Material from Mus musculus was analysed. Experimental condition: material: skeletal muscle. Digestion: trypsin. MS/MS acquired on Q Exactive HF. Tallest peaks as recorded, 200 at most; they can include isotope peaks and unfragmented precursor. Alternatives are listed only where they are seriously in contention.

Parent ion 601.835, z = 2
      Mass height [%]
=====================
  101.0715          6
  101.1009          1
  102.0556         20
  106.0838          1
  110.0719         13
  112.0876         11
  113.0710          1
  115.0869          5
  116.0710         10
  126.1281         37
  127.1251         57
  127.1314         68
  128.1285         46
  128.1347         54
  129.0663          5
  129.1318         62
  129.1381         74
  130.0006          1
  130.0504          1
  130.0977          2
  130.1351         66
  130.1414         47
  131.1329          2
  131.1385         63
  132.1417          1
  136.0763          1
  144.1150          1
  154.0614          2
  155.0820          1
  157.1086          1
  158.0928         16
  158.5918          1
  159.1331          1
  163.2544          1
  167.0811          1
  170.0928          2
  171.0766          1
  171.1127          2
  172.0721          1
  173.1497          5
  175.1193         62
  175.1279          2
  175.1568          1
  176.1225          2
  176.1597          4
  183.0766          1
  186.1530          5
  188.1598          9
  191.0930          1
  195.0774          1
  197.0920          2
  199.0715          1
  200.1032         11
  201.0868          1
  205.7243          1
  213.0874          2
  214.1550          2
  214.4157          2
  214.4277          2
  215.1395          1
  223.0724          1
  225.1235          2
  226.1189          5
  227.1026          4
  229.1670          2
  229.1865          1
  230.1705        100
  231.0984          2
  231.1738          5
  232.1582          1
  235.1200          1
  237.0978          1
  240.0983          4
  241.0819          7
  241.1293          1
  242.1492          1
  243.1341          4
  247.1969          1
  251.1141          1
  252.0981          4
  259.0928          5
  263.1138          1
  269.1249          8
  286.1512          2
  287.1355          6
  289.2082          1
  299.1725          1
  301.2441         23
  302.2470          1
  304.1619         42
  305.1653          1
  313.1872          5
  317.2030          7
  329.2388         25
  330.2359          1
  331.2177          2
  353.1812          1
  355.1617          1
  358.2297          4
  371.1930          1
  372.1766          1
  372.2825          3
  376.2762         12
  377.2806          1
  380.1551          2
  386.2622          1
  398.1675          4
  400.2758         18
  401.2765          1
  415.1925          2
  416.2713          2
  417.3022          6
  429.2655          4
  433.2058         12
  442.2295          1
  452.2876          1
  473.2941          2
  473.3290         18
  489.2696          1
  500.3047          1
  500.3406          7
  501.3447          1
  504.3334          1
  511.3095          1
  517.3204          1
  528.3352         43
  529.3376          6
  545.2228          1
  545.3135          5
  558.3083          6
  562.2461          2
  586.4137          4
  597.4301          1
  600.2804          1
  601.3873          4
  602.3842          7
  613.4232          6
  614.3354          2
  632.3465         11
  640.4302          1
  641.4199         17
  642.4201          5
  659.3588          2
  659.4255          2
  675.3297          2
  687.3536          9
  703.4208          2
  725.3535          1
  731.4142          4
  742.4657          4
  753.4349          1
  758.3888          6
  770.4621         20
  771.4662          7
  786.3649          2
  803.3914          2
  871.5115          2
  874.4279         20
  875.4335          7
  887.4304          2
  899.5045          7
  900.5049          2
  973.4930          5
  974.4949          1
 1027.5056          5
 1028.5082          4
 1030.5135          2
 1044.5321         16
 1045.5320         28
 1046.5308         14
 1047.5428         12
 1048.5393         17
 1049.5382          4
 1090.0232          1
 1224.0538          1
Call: (tmt)-VAQLEEER (secure)
PTMs: a TMT 6/10/11-plex tag on the N-terminus; Calculated monoisotopic mass: 1201.6506 Da; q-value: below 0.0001; Protein: Myosin-14 (Myh14, Q6URW6); Measured neutral mass: 1201.655 Da
Peaks accounted for:
y1 175.1193
y2 304.1619
y3 433.2058
y4 562.2461
y5 675.3297
y6 803.3914
y7 874.4279
b1 329.2388
b2 400.2758
b3 528.3352
b4 641.4199
b5 770.4621
b6 899.5045
y1-H2O 157.1086
y1-NH3 158.0928
y2-H2O 286.1512
y2-NH3 287.1355
y3-H2O 415.1925
y4-NH3 545.2228
y6-NH3 786.3649
b3-NH3 511.3095
b5-NH3 753.4349
a1 301.2441
a2 372.2825
a3 500.3406
a4 613.4232
a5 742.4657
a6 871.5115
int(AQ) 200.1032
int(QL-CO) 214.1550
int(LE-CO) 215.1395
int(LE-H2O) 225.1235
int(EE-CO) 231.0984
int(EE-H2O) 241.0819
int(QL) 242.1492
int(LE) 243.1341
int(EE) 259.0928
int(AQL) 313.1872
int(QLE-H2O) 353.1812
int(QLE) 371.1930
int(LEE) 372.1766
int(AQLE) 442.2295
Q immonium 101.0715
E immonium 102.0556
R-NH3 immonium 112.0876
whole tag 230.1705
reporter 126.1281
reporter 127.1251
reporter 127.1314
reporter 128.1285
reporter 128.1347
reporter 129.1318
reporter 129.1381
reporter 130.1351
reporter 130.1414
reporter 131.1329
reporter 131.1385
reporter iso1 132.1417
y1 iso1 176.1225
whole tag iso1 231.1738
a1 iso1 302.2470
y2 iso1 305.1653
b2 iso1 401.2765
a3 iso1 501.3447
b3 iso1 529.3376
b4 iso1 642.4201
b5 iso1 771.4662
y7 iso1 875.4335
b6 iso1 900.5049
Likely co-fragmented peptide: (tmt)-SVESVPK(tmt), 2+, precursor 602.37. Ions: y1 376.2762, b2 416.2713, y2 473.3290, b3 545.3135, b4 632.3465, y4 659.4255, b5 731.4142